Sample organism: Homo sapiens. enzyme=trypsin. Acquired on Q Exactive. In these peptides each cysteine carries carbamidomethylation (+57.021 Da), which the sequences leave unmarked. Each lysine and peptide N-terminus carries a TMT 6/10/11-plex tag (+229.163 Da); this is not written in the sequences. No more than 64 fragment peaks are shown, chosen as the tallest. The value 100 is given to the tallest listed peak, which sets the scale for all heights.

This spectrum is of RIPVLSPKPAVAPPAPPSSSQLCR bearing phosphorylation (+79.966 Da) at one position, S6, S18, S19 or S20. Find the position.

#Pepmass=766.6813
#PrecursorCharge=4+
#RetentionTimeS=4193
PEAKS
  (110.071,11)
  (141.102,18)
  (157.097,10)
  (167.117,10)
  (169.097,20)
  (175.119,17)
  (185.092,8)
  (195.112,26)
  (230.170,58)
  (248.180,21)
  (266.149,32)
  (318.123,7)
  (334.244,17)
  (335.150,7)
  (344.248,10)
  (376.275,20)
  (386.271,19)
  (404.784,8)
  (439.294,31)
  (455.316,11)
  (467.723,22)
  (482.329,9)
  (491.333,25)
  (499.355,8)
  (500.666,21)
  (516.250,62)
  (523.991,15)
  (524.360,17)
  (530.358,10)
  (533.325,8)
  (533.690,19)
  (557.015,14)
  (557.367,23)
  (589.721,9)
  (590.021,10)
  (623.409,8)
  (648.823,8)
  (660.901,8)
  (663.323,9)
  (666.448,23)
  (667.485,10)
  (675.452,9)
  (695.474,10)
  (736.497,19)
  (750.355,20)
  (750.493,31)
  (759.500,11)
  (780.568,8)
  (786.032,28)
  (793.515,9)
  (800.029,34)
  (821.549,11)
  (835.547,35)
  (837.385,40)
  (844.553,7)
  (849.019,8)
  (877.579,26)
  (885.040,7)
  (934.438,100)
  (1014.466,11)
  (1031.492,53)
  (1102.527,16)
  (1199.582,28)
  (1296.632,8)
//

RIPVLS[Phospho]PKPAVAPPAPPSSSQLCR, with S6 as the site. On the basis of y9++ at 516.250, y8 at 934.438 and y9 at 1031.492, the site that fits is S6, not S18. For y9++ at 516.250, y8 at 934.438 and y9 at 1031.492, S6 gives a match and placement on S19 gives none. S6 fits y9++ at 516.250, y8 at 934.438 and y9 at 1031.492; the alternative, S20, fails to.

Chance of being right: 99%
Fragment annotation:
141.102  int PA-CO
157.097  int PS-CO
167.117  int PP-CO
169.097  int PA
175.119  y1
185.092  int PS
195.112  int PP
230.170  cleaved tag
266.149  int APP
318.123  y2-NH3
335.150  y2
386.271  b1
404.784  b5++
439.294  b6-H3PO4++
455.316  int PK
467.723  y8++
482.329  b2-NH3
499.355  b2
516.250  y9++
533.325  b10+++
590.021  b12+++
623.409  int PKPA
648.823  y12++
663.323  y5
666.448  b8-H3PO4++
667.485  a4
695.474  b4
750.355  y6
750.493  b10-H3PO4++
793.515  int PKPAVA
800.029  b11-H3PO4++
835.547  b12-H3PO4++
837.385  y7
849.019  b11++
877.579  b6-H3PO4
934.438  y8
1014.466  y9-NH3
1031.492  y9
1102.527  y10
1199.582  y11
1296.632  y12